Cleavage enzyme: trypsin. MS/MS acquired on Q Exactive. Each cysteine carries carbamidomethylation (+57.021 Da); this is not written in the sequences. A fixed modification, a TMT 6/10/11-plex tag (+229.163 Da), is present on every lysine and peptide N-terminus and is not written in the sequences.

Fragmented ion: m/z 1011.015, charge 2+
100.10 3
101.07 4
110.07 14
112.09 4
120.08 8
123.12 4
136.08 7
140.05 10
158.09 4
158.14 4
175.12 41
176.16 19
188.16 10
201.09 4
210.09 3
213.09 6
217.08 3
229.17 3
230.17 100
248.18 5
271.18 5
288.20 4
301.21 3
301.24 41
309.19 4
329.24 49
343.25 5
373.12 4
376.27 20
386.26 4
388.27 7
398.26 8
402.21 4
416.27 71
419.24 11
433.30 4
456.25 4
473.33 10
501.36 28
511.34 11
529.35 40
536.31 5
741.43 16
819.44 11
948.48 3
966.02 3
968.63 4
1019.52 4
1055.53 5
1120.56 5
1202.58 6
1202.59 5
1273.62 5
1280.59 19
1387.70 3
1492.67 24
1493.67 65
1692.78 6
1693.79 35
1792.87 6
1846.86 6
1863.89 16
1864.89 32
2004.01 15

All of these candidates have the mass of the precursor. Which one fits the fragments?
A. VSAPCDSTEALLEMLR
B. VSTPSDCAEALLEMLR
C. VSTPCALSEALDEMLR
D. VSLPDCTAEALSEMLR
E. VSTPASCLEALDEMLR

(D)

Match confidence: confident
Matched peaks: [(112.09, "imm(R-NH3)"), (158.09, "y1-NH3"), (175.12, "y1"), (201.09, "internal AE"), (213.09, "internal PD"), (217.08, "internal SE"), (230.17, "cleaved tag"), (271.18, "y2-NH3"), (288.20, "y2"), (301.24, "a1"), (329.24, "b1"), (373.12, "internal PDC"), (388.27, "a2"), (398.26, "b2-H2O"), (402.21, "y3-NH3"), (416.27, "b2"), (419.24, "y3"), (501.36, "a3"), (511.34, "b3-H2O"), (529.35, "b3"), (741.43, "b5"), (819.44, "y7"), (948.48, "y8"), (1019.52, "y9"), (1055.53, "b8-H2O"), (1120.56, "y10"), (1202.59, "b9"), (1273.62, "b10"), (1280.59, "y11"), (1492.67, "y13"), (1692.78, "y15")]